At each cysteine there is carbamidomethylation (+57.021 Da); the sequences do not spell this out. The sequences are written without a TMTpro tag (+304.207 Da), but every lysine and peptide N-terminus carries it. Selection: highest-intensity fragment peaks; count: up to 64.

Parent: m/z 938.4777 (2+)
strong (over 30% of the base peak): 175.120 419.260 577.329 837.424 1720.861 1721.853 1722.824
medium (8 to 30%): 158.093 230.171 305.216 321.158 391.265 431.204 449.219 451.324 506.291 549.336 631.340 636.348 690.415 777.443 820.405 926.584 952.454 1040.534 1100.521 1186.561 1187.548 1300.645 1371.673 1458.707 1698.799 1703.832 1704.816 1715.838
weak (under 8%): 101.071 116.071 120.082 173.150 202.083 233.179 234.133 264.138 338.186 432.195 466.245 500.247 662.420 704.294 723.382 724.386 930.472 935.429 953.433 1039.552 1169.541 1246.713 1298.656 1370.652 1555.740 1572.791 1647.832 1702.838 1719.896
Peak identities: y7 at 837.424, b1 at 419.260, y1 at 175.120, b3 at 577.329, b2 at 506.291, b4 at 690.415, y1-NH3 at 158.093, cleaved tag at 305.216, y7-NH3 at 820.405, a3 at 549.336, a1 at 391.265, y5 at 636.348, y10 at 1186.561, b5 at 777.443, y2-NH3 at 321.158, y3-NH3 at 449.219, y8 at 952.454, y3 at 466.245, b7 at 1039.552, y8-NH3 at 935.429, NS internal at 202.083, y2 at 338.186, a4 at 662.420, y6 at 723.382, Q immonium at 101.071, F immonium at 120.082, y10-NH3 at 1169.541
Best candidate: NSAISFDNSGIQYR (high, 90%)
Mods: only the fixed ones; Elemental formula: C75[13C]7H127N21[15N]2O27; Calculated monoisotopic mass: 1874.9447 Da; Bonds covered: 12 of 13; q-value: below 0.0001; Protein match: Gamma-aminobutyric acid receptor subunit beta-3 (Gabrb3, P63080); Residues: 390-403; Neutral mass: 1874.941 Da; Stretches of unproven order: G10-I11

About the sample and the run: Source organism: Mus musculus. Experimental condition: material: medial prefrontal cortex. The digest was prepared with trypsin. Source instrument: Orbitrap Fusion Lumos.